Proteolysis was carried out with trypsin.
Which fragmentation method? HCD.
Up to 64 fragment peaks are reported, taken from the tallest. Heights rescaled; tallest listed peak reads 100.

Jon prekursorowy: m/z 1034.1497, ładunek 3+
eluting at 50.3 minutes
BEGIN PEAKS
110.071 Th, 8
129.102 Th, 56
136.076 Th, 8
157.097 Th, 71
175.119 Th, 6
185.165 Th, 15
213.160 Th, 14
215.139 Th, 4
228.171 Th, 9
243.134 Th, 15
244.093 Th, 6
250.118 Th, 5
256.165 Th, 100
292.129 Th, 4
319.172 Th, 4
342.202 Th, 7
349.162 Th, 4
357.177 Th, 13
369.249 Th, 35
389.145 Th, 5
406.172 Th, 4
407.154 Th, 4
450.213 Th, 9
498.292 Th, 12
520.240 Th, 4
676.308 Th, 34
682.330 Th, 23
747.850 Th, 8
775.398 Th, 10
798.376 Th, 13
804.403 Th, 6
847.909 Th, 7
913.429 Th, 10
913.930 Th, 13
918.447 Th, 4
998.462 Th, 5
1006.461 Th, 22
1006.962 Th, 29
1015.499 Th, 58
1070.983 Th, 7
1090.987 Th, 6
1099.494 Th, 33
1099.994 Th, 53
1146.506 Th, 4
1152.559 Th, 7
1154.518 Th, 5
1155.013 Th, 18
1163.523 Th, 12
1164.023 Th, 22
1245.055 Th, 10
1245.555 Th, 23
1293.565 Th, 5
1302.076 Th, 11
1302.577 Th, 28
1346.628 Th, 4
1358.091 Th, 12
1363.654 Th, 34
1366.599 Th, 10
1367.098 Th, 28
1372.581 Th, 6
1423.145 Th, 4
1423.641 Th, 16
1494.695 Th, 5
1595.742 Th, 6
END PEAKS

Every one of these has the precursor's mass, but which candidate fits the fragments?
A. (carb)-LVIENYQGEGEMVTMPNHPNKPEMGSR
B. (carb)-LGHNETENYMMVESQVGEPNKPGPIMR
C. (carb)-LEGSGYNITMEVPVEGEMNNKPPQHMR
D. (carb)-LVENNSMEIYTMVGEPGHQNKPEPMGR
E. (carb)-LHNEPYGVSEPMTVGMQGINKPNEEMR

Pick A, (carb)-LVIENYQGEGEMVTMPNHPNKPEMGSR.

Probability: 0.90
Matched peaks: 175.12 -> y1, 319.17 -> y3, 450.21 -> y4, 676.31 -> y6, 804.40 -> y7, 918.45 -> y8, 1015.50 -> y9, 1152.56 -> y10, 1363.65 -> y12, 682.33 -> y12++, 1494.70 -> y13, 747.85 -> y13++, 1595.74 -> y14, 798.38 -> y14++, 847.91 -> y15++, 913.43 -> y16++, 1006.46 -> y18++, 1070.98 -> y19++, 1099.49 -> y20++, 1163.52 -> y21++, 1245.06 -> y22++, 1302.08 -> y23++, 1366.60 -> y24++, 1423.15 -> y25++, 157.10 -> b1, 256.17 -> b2, 369.25 -> b3, 498.29 -> b4, 775.40 -> b6, 1346.63 -> y12-NH3, 1090.99 -> y20-NH3++, 1154.52 -> y21-H2O++, 1155.01 -> y21-NH3++, 1293.57 -> y23-NH3++, 1358.09 -> y24-NH3++, 129.10 -> a1, 228.17 -> a2, 185.17 -> internal-VI-CO, 213.16 -> internal-VI, 215.14 -> internal-IE-CO, 243.13 -> internal-IE, 244.09 -> internal-EN, 292.13 -> internal-YQ, 342.20 -> internal-VIE, 349.16 -> internal-PNH, 357.18 -> internal-IEN, 389.15 -> internal-ENY-H2O, 406.17 -> internal-NYQ, 407.15 -> internal-ENY, 520.24 -> internal-IENY, 110.07 -> imm. H, 136.08 -> imm. Y, 913.93 -> y16++ isotope, 1006.96 -> y18++ isotope, 1099.99 -> y20++ isotope, 1164.02 -> y21++ isotope, 1245.56 -> y22++ isotope, 1302.58 -> y23++ isotope, 1367.10 -> y24++ isotope